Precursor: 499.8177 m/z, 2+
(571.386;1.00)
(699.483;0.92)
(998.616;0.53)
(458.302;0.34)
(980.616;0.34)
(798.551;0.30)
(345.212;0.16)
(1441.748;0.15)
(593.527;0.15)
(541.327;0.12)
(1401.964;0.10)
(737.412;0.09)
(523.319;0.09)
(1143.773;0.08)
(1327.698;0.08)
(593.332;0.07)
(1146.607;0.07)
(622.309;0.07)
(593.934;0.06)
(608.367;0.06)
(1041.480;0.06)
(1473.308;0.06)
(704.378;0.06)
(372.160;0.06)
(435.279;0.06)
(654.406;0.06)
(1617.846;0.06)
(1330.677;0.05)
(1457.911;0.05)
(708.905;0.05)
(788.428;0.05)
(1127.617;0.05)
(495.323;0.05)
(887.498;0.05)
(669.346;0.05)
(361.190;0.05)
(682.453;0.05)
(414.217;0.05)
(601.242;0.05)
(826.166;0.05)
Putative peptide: EAVKLIIGR [confident]
Formula: C45H83N13O12; Monoisotopic mass: 997.6284 Da; Mass error: -7.6 ppm; Share of listed intensity explained: 62%; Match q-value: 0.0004; Species: Homo sapiens; Measured neutral mass: 997.621 Da; Order not shown by the fragments: I7-R9
Assigned peaks:
345.212	y3
435.279	y8²⁺
458.302	y4
523.319	b5-H2O
541.327	b5
571.386	y5
654.406	b6
682.453	y6-NH3
699.483	y6
798.551	y7
998.616	parent

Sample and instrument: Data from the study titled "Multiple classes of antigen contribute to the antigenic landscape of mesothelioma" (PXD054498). The sample was obtained from Homo sapiens. Recorded for this sample: material: pleural effusion cells; clinical group: epithelioid malignant pleural mesothelioma; extract: HLA class I peptides (W6/32 immunoprecipitation). No digest: the peptides were measured without adding a protease. Data were collected on Bruker Daltonics timsTOF series.